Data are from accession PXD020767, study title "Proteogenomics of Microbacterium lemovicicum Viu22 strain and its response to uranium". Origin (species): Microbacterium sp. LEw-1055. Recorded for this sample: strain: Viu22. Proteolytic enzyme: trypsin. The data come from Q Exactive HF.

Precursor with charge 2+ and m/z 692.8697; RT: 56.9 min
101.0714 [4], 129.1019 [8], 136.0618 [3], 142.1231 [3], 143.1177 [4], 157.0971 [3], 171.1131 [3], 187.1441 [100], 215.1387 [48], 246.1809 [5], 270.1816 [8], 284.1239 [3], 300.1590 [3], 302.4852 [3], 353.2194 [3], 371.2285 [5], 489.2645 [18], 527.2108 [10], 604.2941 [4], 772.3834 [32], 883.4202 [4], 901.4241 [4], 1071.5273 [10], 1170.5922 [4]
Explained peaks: a2 at 187.1441 | b2 at 215.1387 | y8 at 772.3834 | y5 at 489.2645 | y11 at 1071.5273 | int(PADGGE) at 527.2108 | int(IVG) at 270.1816 | y1-H2O at 129.1019 | b4 at 371.2285 | y2 at 246.1809 | y9 at 901.4241 | int(GL-CO) at 143.1177 | y9-H2O at 883.4202 | y12 at 1170.5922 | y6 at 604.2941 | int(GL) at 171.1131 | b4-H2O at 353.2194 | int(VG) at 157.0971 | int(PAD) at 284.1239
Ranked matches:
- TIVGLEPADGGEVK: secure
PTMs: none
Elemental formula: C60H101N15O22
Cleavages seen: 8 of 13
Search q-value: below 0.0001